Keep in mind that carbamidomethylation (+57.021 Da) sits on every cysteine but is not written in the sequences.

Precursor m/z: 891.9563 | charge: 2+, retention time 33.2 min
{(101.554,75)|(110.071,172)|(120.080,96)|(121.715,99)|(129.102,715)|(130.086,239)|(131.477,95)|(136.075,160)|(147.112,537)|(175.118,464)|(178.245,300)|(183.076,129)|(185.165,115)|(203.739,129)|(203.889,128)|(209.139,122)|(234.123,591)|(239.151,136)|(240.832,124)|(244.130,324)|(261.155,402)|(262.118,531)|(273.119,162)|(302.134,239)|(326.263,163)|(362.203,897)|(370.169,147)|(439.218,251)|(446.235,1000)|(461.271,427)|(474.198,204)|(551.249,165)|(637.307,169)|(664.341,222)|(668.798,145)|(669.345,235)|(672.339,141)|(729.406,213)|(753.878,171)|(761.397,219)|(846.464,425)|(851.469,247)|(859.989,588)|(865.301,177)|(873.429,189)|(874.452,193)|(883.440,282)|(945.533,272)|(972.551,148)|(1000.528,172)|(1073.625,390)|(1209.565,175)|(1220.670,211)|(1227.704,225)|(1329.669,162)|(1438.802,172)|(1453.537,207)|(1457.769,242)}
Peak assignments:
* 147.11 = y1
* 261.16 = y2
* 362.20 = y3
* 461.27 = y4
* 846.46 = y8
* 945.53 = y9
* 1073.63 = y10
* 1220.67 = y11
* 761.40 = y14++
* 262.12 = b2
* 1209.57 = b11
* 129.10 = y1-H2O
* 130.09 = y1-NH3
* 244.13 = y2-NH3
* 1227.70 = y12-CH4SO
* 474.20 = b4-H2O
* 234.12 = a2
* 883.44 = parent-NH3++
* 273.12 = int ANS
* 302.13 = int TEA
* 120.08 = F immonium
Candidate sequences: {"NFTEAM[Oxidation]KVANSIVTNK": 0.99}
PTMs: oxidation on M6
Chemical formula: C76H127N21O26S
Matched intensity: 49%
Order not shown by the fragments: N1-F2, T3-A5, A9-S11

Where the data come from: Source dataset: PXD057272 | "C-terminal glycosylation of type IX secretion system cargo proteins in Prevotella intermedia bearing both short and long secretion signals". The sample derives from Prevotella intermedia ATCC 25611 = DSM 20706. Experimental condition: strain: ATCC 25611; medium: brain-heart infusion and tryptic soy broth with hemin, vitamin K and cysteine; time: 24 h growth. Protease for the digest: trypsin. The experiment used Orbitrap Fusion Lumos as its mass spectrometer.